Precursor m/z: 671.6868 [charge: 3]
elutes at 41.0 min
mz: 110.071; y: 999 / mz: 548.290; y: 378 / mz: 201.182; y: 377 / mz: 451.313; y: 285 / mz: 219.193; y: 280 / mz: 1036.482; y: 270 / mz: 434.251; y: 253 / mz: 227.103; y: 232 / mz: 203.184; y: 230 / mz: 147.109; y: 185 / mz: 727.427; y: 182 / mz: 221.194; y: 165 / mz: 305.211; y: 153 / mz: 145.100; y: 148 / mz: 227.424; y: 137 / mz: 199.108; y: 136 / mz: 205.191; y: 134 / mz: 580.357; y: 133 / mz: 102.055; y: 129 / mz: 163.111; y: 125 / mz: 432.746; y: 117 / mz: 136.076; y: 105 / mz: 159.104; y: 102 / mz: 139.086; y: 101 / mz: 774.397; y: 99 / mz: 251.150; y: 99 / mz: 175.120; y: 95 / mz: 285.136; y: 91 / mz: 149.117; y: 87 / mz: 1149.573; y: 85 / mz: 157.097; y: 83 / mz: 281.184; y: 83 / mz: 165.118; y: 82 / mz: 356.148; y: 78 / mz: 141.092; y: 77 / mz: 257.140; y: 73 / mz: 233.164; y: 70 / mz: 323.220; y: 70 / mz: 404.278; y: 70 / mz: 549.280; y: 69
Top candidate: [iTRAQ8plex]-ENPEFDLHFEK[iTRAQ8plex], probability 99%
Modified residues: an iTRAQ 8-plex tag on the N-terminus and an iTRAQ 8-plex tag on K11 | Molecular formula: C78[13C]14H137N21[15N]2O27 | Theoretical neutral mass: 2012.0465 Da | Bonds covered: 8 of 10 | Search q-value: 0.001 | Residues whose order the peaks leave open: P3-E4, F5-D6
Explained peaks:
102.055 → imm. E
110.071 → imm. H
199.108 → internal-PE-CO
227.103 → internal-PE
251.150 → internal-LH
305.211 → whole tag
432.746 → y4++
434.251 → b1
451.313 → y1
548.290 → b2
580.357 → y2
727.427 → y3
774.397 → b4
1036.482 → b6
1149.573 → b7

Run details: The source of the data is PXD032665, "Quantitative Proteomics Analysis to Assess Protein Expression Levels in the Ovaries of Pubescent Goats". Sample source (organism): Capra hircus. Sample conditions: strain: Anhui white goat; material: ovary; itraq mix: prepubertal and pubertal ovaries. Protein cleavage by trypsin. Tandem mass spectra were obtained on Q Exactive HF.